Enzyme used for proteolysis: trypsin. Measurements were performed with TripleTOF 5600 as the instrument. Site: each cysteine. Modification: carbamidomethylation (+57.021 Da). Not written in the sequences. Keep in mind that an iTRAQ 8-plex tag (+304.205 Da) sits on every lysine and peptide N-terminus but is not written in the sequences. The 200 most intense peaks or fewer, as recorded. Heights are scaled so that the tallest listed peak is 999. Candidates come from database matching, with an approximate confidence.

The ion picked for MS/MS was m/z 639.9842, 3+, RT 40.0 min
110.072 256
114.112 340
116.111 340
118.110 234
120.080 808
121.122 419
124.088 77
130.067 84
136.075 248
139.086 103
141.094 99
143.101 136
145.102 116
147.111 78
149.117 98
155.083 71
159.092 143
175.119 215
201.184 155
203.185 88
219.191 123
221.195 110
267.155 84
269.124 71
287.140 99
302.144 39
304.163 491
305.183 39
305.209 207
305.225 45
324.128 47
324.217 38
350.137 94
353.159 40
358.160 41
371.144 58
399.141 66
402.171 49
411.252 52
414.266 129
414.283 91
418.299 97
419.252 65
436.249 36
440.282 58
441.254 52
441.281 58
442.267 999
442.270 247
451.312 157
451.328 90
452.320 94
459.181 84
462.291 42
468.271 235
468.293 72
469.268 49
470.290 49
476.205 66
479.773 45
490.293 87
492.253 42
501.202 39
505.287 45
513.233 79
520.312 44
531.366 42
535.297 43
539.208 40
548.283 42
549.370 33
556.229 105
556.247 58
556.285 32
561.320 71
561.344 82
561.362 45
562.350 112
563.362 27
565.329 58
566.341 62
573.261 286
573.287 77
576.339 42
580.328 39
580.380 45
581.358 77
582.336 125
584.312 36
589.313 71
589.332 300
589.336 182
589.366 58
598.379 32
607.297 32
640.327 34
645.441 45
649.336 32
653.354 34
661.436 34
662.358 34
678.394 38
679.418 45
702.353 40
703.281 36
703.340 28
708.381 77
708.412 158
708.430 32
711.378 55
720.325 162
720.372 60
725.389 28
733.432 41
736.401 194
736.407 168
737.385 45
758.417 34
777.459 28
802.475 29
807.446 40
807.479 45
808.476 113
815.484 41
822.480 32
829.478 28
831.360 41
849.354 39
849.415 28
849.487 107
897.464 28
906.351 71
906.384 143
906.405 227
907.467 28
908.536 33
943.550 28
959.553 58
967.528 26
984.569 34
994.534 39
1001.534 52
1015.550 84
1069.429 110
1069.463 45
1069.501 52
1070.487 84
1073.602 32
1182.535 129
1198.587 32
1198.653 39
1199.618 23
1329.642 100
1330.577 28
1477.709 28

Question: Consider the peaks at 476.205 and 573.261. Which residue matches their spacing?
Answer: The step is 97.056; proline (P) has residue mass 97.053 and matches it.

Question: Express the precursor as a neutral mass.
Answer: 1916.931 Da. Working: subtract the proton mass 1.00728 from the m/z, then multiply by 3.

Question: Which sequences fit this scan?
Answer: HFFLYGEFPGDER, very high, 99%

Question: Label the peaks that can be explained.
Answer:
* 175.119 = y1
* 304.163 = y2
* 476.205 = y4
* 573.261 = y5
* 287.140 = y5++
* 720.325 = y6
* 906.405 = y8
* 1069.463 = y9
* 1182.535 = y10
* 442.270 = b1
* 589.336 = b2
* 736.407 = b3
* 849.487 = b4
* 535.297 = b6++
* 459.181 = y4-NH3
* 556.229 = y5-NH3
* 831.360 = y7-H2O
* 994.534 = b5-H2O
* 414.283 = a1
* 561.344 = a2
* 708.412 = a3
* 350.137 = YGE internal
* 110.072 = H immonium
* 136.075 = Y immonium
* 114.112 = reporter
* 116.111 = reporter
* 118.110 = reporter
* 121.122 = reporter

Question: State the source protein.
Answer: BRCT domain-containing protein (XRCC1, A0ABI7Z129), residues 570 to 582.

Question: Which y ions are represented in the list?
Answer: y1, y2, y4, y5, y6, y8, y9 and y10.

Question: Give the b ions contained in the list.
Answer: b1, b2, b3, b4 and b6.